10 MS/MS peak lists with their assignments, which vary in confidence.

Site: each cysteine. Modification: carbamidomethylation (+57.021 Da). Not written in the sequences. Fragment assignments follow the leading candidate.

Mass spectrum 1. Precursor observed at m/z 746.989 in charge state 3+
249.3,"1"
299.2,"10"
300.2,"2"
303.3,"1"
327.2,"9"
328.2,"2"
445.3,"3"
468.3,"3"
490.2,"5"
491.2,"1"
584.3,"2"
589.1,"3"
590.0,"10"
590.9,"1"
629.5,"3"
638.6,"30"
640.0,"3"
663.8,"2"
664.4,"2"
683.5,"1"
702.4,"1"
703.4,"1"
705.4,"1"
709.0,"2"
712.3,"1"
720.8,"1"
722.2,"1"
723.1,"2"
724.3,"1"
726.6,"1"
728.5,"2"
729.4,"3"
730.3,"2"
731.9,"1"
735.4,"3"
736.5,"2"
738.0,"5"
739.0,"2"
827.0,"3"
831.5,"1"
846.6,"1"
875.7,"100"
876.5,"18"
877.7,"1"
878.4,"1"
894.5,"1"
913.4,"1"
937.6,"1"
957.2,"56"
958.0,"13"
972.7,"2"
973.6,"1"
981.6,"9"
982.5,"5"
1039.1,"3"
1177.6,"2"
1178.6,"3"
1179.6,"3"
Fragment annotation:
  875.7 y(15)^2
  957.2 y(16)^2
  638.6 y(16)^3
  299.2 a(2)
  327.2 b(2)
  490.2 b(3)
  827.0 y(14)^2
  491.2 b(3)+i
Best match: YYYPYYGQESDAYGTDKR
ID confidence: high, 90%
Bond coverage: 3 of 17

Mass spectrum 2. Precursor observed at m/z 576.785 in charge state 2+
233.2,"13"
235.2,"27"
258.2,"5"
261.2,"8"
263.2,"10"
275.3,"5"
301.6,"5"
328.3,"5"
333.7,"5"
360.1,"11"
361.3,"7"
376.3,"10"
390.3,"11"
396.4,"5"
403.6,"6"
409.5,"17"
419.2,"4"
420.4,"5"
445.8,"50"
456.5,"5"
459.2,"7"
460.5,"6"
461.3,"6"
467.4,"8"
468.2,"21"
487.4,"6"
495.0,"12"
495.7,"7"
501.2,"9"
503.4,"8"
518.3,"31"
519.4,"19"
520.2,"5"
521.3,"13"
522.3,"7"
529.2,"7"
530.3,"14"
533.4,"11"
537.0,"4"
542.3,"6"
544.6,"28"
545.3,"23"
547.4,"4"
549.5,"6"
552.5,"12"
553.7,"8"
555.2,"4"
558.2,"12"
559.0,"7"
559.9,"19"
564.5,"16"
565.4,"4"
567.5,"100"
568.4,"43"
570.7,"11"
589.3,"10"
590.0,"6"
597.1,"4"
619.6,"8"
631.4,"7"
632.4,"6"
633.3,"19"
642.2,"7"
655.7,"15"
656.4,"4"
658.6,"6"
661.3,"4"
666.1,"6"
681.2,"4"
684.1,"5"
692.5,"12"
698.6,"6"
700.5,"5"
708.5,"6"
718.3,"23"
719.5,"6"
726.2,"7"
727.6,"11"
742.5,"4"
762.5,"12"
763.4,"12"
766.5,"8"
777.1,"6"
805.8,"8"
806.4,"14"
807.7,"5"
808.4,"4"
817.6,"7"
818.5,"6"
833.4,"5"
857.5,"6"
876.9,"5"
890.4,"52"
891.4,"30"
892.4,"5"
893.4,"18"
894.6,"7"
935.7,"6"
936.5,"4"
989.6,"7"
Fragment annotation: none
Best match: unknown

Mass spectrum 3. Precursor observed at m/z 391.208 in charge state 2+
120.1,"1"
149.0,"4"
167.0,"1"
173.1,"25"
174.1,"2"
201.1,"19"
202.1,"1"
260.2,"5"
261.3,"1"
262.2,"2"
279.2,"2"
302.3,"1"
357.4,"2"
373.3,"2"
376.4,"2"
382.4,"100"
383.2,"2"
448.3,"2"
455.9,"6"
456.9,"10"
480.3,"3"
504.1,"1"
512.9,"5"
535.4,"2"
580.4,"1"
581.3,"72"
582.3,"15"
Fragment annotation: none
Best match: unknown

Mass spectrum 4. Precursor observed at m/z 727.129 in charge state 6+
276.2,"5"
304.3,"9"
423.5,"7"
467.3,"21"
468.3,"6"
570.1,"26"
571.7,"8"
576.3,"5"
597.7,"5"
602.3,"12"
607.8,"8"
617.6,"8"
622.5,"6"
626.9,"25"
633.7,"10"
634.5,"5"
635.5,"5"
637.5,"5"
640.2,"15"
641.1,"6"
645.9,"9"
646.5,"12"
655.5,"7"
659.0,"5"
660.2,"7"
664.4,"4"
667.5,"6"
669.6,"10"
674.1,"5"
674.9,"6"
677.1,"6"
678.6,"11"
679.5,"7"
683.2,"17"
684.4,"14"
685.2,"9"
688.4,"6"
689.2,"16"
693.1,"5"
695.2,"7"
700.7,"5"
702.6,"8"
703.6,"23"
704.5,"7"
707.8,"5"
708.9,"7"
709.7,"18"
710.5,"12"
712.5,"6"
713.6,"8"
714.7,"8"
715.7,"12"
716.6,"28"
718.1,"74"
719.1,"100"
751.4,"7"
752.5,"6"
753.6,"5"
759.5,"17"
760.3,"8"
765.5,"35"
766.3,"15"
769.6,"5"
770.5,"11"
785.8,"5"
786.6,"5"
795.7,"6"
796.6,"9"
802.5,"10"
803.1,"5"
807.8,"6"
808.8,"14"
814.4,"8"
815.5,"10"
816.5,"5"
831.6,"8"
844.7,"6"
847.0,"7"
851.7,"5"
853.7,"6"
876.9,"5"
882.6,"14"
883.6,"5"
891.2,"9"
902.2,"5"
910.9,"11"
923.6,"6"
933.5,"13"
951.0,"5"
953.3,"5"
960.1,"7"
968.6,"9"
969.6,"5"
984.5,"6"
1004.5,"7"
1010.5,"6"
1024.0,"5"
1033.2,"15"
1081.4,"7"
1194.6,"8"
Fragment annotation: none
Best match: unassigned

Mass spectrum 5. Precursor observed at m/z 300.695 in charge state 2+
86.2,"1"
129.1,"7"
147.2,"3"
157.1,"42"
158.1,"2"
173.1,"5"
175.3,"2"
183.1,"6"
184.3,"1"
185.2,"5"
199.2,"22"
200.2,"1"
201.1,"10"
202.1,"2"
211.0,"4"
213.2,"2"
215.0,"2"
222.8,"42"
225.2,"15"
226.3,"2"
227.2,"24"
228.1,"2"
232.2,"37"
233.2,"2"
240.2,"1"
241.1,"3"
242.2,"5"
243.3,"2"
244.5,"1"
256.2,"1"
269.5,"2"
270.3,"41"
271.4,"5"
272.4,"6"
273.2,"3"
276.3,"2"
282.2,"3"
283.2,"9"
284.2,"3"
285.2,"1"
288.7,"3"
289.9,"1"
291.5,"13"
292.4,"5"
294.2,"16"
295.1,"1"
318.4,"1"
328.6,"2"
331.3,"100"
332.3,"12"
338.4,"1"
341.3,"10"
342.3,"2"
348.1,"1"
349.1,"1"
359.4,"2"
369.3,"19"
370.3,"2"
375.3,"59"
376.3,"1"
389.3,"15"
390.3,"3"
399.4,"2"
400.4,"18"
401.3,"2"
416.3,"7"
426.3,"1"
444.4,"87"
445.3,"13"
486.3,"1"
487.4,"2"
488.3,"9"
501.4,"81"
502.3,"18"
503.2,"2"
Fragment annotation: none
Best match: no confident match

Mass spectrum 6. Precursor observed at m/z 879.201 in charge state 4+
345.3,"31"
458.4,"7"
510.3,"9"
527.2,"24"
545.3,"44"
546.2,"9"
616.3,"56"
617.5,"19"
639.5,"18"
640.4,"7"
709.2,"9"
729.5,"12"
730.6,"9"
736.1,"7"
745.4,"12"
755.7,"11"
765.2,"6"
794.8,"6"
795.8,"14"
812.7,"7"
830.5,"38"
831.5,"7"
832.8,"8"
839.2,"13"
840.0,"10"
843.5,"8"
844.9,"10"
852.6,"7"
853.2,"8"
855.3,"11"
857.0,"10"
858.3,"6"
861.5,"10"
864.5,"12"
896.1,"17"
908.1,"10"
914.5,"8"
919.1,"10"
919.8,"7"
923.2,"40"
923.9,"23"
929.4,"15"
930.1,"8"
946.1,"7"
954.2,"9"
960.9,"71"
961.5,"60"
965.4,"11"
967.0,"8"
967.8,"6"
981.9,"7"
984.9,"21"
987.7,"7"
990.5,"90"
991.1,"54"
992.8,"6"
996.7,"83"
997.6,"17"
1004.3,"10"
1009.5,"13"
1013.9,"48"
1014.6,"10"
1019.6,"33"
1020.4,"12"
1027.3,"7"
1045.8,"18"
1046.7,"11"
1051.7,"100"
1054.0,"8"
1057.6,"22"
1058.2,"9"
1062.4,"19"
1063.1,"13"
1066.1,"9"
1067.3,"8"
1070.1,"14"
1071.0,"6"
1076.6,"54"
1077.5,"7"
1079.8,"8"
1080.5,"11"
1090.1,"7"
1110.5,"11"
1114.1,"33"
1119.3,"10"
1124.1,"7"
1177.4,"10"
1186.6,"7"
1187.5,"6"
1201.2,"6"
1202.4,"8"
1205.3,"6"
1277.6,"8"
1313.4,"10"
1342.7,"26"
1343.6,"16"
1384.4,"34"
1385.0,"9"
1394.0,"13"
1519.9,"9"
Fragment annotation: none
Best match: no peptide assigned

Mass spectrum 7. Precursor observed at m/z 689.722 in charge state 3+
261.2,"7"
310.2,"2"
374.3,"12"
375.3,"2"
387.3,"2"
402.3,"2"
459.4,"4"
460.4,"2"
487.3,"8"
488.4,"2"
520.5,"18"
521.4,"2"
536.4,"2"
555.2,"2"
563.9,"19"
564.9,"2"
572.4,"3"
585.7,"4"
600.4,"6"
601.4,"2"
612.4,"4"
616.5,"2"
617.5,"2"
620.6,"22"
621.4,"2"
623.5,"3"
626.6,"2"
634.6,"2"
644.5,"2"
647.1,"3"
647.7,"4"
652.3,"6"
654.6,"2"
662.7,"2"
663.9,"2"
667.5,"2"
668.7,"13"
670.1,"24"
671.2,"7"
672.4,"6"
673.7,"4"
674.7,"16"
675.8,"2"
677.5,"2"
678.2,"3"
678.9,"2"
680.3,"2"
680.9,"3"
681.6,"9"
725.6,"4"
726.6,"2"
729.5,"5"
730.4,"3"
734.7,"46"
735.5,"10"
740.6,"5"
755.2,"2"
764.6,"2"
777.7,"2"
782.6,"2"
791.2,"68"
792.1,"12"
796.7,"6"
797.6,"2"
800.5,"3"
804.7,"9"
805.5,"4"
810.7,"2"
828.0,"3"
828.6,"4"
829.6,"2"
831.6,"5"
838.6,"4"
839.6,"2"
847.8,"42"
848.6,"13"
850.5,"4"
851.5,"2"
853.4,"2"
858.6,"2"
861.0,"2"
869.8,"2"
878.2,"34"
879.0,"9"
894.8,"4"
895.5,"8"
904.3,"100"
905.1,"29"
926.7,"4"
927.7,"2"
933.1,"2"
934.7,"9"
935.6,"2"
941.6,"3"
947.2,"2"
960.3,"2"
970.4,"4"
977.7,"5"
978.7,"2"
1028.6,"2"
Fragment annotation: none
Best match: not identified

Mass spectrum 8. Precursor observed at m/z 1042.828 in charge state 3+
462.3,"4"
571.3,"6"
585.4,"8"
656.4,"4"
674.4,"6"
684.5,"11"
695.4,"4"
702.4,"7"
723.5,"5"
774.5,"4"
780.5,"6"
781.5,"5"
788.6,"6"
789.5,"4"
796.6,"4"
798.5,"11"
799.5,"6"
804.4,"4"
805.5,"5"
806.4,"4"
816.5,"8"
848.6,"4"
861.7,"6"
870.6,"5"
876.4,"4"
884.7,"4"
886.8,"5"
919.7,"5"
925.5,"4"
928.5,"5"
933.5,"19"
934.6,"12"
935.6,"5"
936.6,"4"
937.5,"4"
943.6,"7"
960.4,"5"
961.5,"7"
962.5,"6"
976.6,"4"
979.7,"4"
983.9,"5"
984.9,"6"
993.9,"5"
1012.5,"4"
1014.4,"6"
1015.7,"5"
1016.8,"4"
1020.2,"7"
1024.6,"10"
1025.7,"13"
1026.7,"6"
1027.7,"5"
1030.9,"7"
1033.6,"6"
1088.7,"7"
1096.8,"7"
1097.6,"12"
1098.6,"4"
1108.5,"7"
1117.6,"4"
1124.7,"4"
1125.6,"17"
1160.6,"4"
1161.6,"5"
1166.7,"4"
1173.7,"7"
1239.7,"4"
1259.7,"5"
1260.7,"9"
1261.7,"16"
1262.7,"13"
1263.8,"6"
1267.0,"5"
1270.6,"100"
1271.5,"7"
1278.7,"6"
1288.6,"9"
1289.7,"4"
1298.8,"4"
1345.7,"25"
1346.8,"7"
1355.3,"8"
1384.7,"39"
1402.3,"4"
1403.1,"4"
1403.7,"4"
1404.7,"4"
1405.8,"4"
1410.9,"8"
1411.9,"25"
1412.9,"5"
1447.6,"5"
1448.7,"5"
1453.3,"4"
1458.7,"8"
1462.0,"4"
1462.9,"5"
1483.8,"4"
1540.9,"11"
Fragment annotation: none
Best match: no confident match

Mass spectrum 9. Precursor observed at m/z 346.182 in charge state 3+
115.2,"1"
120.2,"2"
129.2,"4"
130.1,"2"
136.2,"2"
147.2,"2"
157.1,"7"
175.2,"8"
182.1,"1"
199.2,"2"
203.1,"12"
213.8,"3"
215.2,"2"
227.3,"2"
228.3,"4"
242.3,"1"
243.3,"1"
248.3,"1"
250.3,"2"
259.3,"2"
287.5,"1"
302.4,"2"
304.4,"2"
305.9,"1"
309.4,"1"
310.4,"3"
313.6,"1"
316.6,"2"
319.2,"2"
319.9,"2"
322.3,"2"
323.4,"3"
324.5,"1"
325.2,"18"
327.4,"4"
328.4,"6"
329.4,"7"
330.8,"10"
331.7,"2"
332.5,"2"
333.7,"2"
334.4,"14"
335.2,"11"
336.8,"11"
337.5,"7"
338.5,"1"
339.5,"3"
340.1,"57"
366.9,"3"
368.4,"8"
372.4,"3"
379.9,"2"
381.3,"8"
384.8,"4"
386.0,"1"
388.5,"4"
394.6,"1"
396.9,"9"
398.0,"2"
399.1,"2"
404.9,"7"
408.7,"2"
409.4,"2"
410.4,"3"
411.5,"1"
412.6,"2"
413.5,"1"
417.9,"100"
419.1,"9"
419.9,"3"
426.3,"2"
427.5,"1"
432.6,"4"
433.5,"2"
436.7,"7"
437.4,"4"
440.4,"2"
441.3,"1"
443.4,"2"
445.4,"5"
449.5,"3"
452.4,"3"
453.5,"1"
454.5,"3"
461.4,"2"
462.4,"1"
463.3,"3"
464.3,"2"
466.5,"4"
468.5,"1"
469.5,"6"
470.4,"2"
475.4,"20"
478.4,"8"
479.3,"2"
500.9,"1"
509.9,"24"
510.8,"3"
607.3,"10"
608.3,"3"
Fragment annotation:
  417.9 y(7)^2
  340.1 p-H2O^3
  475.4 y(8)^2
  203.1 b(2)
  607.3 y(5)
  368.4 y(6)^2
  381.3 y(3)
  608.3 y(5)+i
  120.2 imm F
  147.2 y(1)
Best match: SDVKPESFK
ID confidence: high, 90%
Bond coverage: 6 of 8

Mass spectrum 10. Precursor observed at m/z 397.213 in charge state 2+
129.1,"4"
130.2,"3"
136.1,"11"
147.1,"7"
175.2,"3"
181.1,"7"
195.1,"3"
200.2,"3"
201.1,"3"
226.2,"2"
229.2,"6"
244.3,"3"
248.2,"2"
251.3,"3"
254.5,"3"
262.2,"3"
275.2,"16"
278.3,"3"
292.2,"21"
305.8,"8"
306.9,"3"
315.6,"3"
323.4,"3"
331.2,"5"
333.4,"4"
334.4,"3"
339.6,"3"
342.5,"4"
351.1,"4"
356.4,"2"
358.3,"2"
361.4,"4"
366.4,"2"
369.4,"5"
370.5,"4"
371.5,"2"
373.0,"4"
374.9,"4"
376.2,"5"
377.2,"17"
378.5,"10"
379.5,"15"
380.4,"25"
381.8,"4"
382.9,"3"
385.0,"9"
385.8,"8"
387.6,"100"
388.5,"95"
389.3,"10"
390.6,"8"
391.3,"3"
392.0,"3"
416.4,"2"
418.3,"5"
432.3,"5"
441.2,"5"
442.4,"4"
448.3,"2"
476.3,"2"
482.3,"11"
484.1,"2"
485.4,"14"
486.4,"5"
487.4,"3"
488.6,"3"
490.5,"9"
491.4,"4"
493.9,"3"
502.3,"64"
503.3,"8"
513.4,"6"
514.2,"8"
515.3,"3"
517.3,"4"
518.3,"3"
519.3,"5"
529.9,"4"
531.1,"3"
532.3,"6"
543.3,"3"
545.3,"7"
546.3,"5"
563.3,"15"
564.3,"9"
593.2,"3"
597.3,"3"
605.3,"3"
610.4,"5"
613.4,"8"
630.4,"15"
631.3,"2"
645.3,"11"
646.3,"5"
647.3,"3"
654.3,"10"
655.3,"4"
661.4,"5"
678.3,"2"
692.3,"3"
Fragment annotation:
  502.3 y(5)
  292.2 b(2)
  275.2 y(3)
  630.4 y(6)
  485.4 y(5)-NH3
  503.3 y(5)+i
  147.1 y(1)
  486.4 y(5)-NH3+i
  519.3 b(4)
  631.3 y(6)+i
Best match: YQNIGAK
ID confidence: moderate, 80%
Other candidates: none of these - very low, 20%

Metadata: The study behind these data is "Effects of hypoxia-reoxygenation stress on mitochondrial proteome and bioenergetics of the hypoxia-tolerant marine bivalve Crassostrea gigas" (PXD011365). The sample originates from Magallana gigas. Digestion protease: trypsin. Fragment masses are of low resolution, good to about 0.5 m/z.